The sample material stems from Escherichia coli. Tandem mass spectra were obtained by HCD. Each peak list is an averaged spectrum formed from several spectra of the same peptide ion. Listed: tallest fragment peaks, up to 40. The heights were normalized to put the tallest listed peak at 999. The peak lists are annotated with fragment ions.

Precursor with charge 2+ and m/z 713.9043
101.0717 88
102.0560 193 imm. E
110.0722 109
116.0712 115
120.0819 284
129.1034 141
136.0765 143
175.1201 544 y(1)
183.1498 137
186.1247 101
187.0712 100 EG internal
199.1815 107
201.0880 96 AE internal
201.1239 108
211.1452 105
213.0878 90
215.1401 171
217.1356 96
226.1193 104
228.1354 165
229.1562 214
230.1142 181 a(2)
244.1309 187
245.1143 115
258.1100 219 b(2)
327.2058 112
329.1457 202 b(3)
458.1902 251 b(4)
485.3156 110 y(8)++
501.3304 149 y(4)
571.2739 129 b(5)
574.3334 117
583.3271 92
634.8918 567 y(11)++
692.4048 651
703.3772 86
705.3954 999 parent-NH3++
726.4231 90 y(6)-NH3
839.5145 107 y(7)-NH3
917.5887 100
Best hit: (+43.01)-DVAEILLEGLRR
Estimated confidence: secure, 99%
Close rivals: none found
Mods: carbamylation on the N-terminus
Calculated monoisotopic mass: 1425.7940 Da
Share of listed intensity explained: 51%
Cleavages seen: 7 of 11
Order not shown by the fragments: L6-E8, G9-R11